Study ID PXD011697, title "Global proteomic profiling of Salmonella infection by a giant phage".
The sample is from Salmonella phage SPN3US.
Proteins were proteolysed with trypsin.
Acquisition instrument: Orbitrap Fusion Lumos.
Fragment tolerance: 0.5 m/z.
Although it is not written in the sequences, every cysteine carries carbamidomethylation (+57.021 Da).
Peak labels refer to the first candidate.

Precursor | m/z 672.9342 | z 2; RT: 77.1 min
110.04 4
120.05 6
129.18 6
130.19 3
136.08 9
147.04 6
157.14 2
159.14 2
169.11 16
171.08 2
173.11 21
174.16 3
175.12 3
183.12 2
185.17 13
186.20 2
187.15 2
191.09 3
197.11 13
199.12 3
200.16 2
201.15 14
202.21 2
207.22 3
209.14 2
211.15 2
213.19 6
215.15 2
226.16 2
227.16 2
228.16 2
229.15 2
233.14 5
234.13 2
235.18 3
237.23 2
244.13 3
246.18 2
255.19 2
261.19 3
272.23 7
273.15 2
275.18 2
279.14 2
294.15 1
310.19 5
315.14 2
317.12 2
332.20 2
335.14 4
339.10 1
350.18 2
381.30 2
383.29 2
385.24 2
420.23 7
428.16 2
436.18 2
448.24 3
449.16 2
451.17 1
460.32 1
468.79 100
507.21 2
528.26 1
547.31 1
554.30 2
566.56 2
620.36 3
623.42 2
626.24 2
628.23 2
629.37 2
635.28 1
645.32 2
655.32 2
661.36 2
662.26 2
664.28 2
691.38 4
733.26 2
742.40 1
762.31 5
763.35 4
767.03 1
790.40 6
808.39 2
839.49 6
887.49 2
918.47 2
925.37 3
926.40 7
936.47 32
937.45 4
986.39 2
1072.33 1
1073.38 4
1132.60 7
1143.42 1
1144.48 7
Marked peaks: 147.04 is y1 +K, 246.18 is y2 +V, 315.14 is y6²⁺, 839.49 is y8 +PL, 420.23 is y8²⁺, 936.47 is y9 +P, 468.79 is y9²⁺, 1132.60 is y11 +PV, 623.42 is y12²⁺ +I, 213.19 is b2 +VI, 310.19 is b3 +P, 229.15 is y2-NH3, 185.17 is a2, 937.45 is y9 isotope
Leading candidate: VIPVPPLQALAVK
Estimated confidence: 99%
Calculated mass: 1343.8541 Da | Explained intensity: 41% | Cleavages seen: 8 of 12 | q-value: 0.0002 | Neutral mass: 1343.854 Da